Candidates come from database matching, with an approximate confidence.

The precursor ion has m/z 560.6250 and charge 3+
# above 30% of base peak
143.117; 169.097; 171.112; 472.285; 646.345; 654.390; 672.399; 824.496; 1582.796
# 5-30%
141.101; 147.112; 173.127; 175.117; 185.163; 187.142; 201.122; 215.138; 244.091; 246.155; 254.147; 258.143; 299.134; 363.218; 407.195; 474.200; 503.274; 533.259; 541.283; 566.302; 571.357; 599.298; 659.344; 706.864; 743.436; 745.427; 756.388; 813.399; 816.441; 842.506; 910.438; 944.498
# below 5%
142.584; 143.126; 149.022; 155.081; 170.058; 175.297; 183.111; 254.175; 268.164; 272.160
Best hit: PAVTETHQLAELNEK
Match confidence: 99%
Could also be: none found
Formula: C72H118N20O26; Mass error: +0.3 ppm; Explained intensity: 22%; Source protein: Serine/arginine repetitive matrix protein 2 (SRRM2, Q9UQ35); Residues: 116-130
Peak identities:
141.101	a2
147.112	y1
169.097	b2
254.147	internal AVT-H2O
258.143	y2-H2O
268.164	b3
272.160	internal AVT
503.274	y4
541.283	y9²⁺
599.298	b6
756.388	y13²⁺
816.441	y7
944.498	y8
1582.796	y14

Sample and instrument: Organism of origin: Homo sapiens. Recorded for this sample: strain: HCT116; material: cells; treatment: doxorubicin and biotin; dose: doxorubicin 1 µM; biotin 50 µM; time: 24 h; medium: McCoy's 5A with dialyzed FBS; extract: streptavidin enrichment of biotinylated proteins. Proteins were proteolysed with trypsin. Acquisition instrument: Q Exactive. Peaks come from MaxQuant's processed lists, in which most multiply charged fragments are given as 1+.